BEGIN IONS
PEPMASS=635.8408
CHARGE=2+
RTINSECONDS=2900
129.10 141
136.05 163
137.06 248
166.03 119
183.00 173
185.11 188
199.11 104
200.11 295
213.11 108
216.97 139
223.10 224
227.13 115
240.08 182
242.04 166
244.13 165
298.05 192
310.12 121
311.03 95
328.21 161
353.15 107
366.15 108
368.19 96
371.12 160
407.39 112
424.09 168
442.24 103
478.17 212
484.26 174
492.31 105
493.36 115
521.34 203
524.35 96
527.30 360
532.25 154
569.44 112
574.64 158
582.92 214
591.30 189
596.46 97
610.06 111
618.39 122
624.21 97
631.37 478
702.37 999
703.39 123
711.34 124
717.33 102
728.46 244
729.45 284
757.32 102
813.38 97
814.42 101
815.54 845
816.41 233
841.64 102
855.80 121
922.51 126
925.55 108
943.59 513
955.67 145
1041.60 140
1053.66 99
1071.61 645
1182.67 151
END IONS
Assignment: AQQQLAFLEGR[Label:13C(6)15N(4)] (very high)
PTMs: a heavy SILAC label on R11 | Theoretical neutral mass: 1269.6705 Da | Mass error: -2.7 ppm | Cleavages seen: 9 of 10 | Neutral mass: 1269.667 Da
Ion assignments: y6 (702.37); y7 (815.54); y9 (1071.61); y8 (943.59); y5 (631.37); y9-H2O 2+ (527.30); b2 (200.11); y7 isotope (816.41); y1 (185.11); y4 (484.26); b2-NH3 (183.00); y2 (242.04); b3 (328.21); y3 (371.12); y10-NH3 (1182.67); y6 isotope (703.39); b3-H2O (310.12); b5 (569.44); y8-H2O (925.55); y3-H2O (353.15)

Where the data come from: The sample was taken from Homo sapiens. Experimental condition: strain: HEK293 Flp-In T-REx; material: whole cell lysate; medium: SILAC DMEM high glucose with 10% dialyzed FBS; time: 72 h after siRNA transfection; silac mix: TRABD siRNA versus non-targeting siRNA. enzyme=trypsin. Tandem mass spectra were obtained on Orbitrap Ascend by means of HCD fragmentation. Low-resolution MS/MS; allow 0.5 m/z on fragment masses.